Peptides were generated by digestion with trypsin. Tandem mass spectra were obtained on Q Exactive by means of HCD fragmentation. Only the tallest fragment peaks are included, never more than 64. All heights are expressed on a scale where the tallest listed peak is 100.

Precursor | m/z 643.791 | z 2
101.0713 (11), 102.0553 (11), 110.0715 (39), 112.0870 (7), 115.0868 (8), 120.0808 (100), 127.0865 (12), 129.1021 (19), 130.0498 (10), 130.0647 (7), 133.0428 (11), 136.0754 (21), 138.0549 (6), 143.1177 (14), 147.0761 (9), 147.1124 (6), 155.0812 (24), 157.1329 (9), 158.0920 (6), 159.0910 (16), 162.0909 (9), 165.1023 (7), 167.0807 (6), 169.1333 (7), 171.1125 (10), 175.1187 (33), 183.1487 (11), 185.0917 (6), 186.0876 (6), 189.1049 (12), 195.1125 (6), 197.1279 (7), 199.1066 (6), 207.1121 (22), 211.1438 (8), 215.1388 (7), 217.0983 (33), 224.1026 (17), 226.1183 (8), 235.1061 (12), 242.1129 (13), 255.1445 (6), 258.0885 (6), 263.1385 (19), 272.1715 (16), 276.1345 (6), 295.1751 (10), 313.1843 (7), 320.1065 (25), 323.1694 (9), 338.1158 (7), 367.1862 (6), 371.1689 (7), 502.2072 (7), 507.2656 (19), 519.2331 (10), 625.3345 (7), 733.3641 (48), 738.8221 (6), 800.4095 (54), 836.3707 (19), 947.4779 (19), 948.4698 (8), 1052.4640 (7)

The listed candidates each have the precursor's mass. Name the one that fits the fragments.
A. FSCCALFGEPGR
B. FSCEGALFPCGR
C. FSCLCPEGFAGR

C, which is FSCLCPEGFAGR. The matched b and y ions number 4 for A, 4 for B and 8 for C.

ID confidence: 0.99
Peak identities: 102.0553: E immonium, 112.0870: R-17 immonium, 120.0808: F immonium, 158.0920: y1-17, 175.1187: y1, 207.1121: a2, 217.0983: b2-18, 235.1061: b2, 276.1345: int. GFA, 320.1065: b3-18, 338.1158: b3, 367.1862: y7^2, 507.2656: y5, 733.3641: y7, 836.3707: y8, 1052.4640: y10